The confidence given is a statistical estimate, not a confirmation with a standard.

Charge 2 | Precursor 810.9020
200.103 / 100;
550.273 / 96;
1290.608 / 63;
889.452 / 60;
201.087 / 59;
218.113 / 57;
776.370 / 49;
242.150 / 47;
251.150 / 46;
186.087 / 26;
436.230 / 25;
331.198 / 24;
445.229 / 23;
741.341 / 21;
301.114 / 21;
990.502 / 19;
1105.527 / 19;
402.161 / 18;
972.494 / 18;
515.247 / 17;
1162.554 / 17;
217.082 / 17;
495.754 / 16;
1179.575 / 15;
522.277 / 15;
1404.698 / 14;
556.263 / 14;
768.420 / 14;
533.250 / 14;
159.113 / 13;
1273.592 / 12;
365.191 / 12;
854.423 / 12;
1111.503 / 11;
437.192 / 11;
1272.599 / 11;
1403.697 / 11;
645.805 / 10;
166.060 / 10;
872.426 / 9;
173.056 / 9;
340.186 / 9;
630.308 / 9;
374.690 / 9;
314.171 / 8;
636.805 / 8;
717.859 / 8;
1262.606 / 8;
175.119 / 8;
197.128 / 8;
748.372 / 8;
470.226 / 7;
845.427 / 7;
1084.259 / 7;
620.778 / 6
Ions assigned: y2-H2O 200.103; b5 550.273; b12 1290.608; b8 889.452; y2-NH3 201.087; y2 218.113; b7 776.370; internal QI 242.150; b2 251.150; internal NA 186.087; b4 436.230; y3 331.198; b8(2+) 445.229; internal DGQ 301.114; b9 990.502; b10 1105.527; internal TDGQ 402.161; b9-H2O 972.494; b11 1162.554; internal TD 217.082; b9(2+) 495.754; a5 522.277; b13 iso1 1404.698; internal PELTD 556.263; b5-NH3 533.250; b12-NH3 1273.592; b3 365.191; internal HNAN 437.192; b12-H2O 1272.599; b13 1403.697; b12(2+) 645.805; b8-NH3 872.426; internal DG 173.056; internal PEL 340.186; y3-NH3 314.171; b12-H2O(2+) 636.805; a12 1262.606; a7 748.372
Assignment: IHNANPELTDGQIQA
How sure: 99%
Modified residues: none
Chemical formula: C68H109N21O25
Calculated monoisotopic mass: 1619.7903 Da
Precursor mass error: -0.6 ppm
Cleavages seen: 11 of 14
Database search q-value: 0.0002
Taxon: Homo sapiens
Peptide ends: one end was not made by the enzyme
Order taken from the database: I1-H2, P6-E7, Q14-A15

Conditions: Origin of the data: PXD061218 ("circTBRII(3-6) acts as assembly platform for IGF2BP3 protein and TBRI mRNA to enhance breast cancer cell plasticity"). The sample analysed here came from Homo sapiens. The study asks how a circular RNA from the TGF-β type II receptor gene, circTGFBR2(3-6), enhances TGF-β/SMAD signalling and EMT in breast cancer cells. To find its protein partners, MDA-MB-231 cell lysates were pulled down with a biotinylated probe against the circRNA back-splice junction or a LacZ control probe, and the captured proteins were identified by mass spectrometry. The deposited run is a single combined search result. Sample details: strain: MDA-MB-231; material: cell lysate; extract: RNA pull-down with biotinylated antisense probe, on-bead tryptic digest. Proteins were cut into peptides with trypsin. The peptide ions were fragmented by HCD; the mass spectrometer was Orbitrap Exploris 480.